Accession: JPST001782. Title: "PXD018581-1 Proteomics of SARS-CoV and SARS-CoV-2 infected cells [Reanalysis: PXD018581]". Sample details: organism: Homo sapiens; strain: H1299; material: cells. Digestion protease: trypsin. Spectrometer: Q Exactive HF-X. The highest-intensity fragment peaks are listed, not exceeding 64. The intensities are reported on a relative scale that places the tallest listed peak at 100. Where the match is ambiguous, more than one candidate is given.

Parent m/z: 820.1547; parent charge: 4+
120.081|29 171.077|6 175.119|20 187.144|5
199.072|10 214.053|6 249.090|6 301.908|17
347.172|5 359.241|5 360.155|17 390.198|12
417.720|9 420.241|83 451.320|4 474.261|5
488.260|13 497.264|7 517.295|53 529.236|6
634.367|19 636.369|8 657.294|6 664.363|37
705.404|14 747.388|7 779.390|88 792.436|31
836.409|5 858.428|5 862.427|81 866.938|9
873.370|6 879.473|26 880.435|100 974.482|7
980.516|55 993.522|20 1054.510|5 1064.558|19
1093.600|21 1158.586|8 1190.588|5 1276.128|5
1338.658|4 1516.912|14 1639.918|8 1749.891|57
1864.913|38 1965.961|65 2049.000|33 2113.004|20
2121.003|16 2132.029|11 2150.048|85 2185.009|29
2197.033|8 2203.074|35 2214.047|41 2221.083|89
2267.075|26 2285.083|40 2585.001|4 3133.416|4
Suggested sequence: (tmtpro)-DPFDTLATM(ox)TDQQREDITSSAQFALR (very high, 99%)
Formula: C133[13C]7H222N36[15N]2O50S
Calculated monoisotopic mass: 3276.5893 Da
Precursor mass error: +0.1 ppm
Explained intensity: 86%
Bonds covered: 20 of 25
Order not fixed by the main ion series: R14-D16, Q22-F23, A24-L25
Peak annotations: {"Imm-F": 120.081, "y1": 175.119, "internal TM(ox)": 249.090, "internal AQF": 347.172, "y3": 359.241, "internal PFD": 360.155, "b1": 420.241, "b2": 517.295, "internal QRED": 529.236, "y5": 634.367, "a3": 636.369, "b3": 664.363, "y6": 705.404, "y13^2": 747.388, "b4": 779.390, "y7": 792.436, "b5-H2O": 862.427, "y15-NH3^2": 866.938, "y8": 879.473, "b5": 880.435, "y17-H2O^2": 974.482, "y9": 980.516, "b6": 993.522, "b7": 1064.558, "y10": 1093.600, "y21-H2O^2": 1190.588, "y15": 1749.891, "y16": 1864.913, "y17": 1965.961, "y18-CH4SO": 2049.000, "y18": 2113.004, "b16-CH4SO": 2121.003, "y19-CH4SO": 2150.048, "b16": 2185.009, "y19-NH3": 2197.033, "y19": 2214.047, "y20-CH4SO": 2221.083, "y20-H2O": 2267.075, "y20": 2285.083}